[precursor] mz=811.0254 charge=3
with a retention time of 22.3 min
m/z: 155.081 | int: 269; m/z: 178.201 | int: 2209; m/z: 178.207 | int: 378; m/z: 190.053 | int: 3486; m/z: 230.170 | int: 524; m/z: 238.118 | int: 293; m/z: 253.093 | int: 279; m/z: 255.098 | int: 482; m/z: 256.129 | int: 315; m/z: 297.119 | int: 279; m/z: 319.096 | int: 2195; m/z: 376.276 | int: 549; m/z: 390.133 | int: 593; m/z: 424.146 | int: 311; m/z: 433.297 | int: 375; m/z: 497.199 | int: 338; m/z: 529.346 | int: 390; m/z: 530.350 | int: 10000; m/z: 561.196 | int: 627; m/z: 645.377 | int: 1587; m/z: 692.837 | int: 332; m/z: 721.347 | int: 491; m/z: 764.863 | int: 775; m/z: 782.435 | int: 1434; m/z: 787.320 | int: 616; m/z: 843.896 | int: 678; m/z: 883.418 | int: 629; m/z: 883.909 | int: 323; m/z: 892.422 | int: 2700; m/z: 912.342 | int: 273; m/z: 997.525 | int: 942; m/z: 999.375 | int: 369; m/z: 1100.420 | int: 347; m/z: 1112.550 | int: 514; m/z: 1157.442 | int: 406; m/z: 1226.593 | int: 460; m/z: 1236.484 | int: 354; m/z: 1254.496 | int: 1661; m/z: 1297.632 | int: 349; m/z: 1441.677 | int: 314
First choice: (ac)-M(ox)EANGSPGTSGSANDSQHDPGK(tmt)
Confidence in the match: firm, 99%
Other contenders: none
PTMs: acetylation on the N-terminus, oxidation on M1 and a TMT 6/10/11-plex tag on K22 | Formula: C93[13C]4H152N29[15N]O41S | Calculated mass: 2430.0557 Da | Error: -0.5 ppm | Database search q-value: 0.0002 | Measured neutral mass: 2430.054 Da | Residues the ladder does not order: N4-G5, G8-T9, S16-Q17
Identified fragments:
376.28: y1
433.30: y2
530.35: y3
645.38: y4
782.44: y5
997.53: y7
1112.55: y8
1226.59: y9
1297.63: y10
692.84: y11++
1441.68: y12
721.35: y12++
764.86: y13++
843.90: y15++
892.42: y16++
190.05: b1
319.10: b2
390.13: b3
561.20: b5
883.42: y16-H2O++
883.91: y16-NH3++
255.10: b2-CH4SO
497.20: b5-CH4SO
155.08: PG internal
238.12: PGT-H2O internal
253.09: HD internal
256.13: PGT internal
230.17: cleaved tag

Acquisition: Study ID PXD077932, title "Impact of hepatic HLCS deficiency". The sample was sourced from Mus musculus. The sample: run type: fraction series; material: liver; genotype: Hlcs floxed; time: 24 h fasted; tmt mix: eGFP-injected control and iCre-injected Hlcs liver knockout; fraction: 24. The protein sample was treated with trypsin for digestion. Mass spectrometer Orbitrap Fusion Lumos, fragmentation HCD.